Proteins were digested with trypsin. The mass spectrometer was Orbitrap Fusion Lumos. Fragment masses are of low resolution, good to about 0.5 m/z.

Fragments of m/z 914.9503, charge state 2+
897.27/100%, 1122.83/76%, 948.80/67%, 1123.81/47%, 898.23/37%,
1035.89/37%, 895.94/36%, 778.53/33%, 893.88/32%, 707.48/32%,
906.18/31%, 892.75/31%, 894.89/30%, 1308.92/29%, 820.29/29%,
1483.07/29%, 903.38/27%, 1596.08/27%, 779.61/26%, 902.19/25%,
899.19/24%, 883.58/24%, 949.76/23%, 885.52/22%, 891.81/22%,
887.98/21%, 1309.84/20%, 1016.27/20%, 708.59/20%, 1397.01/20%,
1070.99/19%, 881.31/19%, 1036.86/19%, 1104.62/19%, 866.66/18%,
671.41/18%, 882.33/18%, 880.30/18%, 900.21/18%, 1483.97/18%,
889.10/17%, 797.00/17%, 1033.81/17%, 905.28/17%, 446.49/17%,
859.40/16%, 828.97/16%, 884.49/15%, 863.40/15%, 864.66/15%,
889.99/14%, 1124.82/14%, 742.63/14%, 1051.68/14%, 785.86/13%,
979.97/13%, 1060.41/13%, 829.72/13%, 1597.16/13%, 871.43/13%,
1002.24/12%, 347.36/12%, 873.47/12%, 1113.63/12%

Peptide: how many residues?
It has 19 residues.

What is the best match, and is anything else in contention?
- ATSSSSGESSGLANFVISK (99%)

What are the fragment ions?
- 347.36: b4 or y3
- 446.49: y4
- 707.48: b8
- 778.53: y7
- 785.86: y16^2
- 891.81: y8
- 906.18: precursor-18^2
- 948.80: y9
- 949.76: y9 isotope
- 1033.81: b12-18
- 1035.89: y10
- 1036.86: y10 isotope
- 1051.68: b12
- 1104.62: b13-18
- 1122.83: y11
- 1123.81: y11 isotope
- 1308.92: y13
- 1309.84: y13 isotope
- 1483.07: y15
- 1483.97: y15 isotope
- 1596.08: b17
- 1597.16: b17 isotope

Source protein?
NADH:ubiquinone oxidoreductase-like 20kDa subunit domain-containing protein (SELMODRAFT_156186, D8QPW6), residues 35 to 53.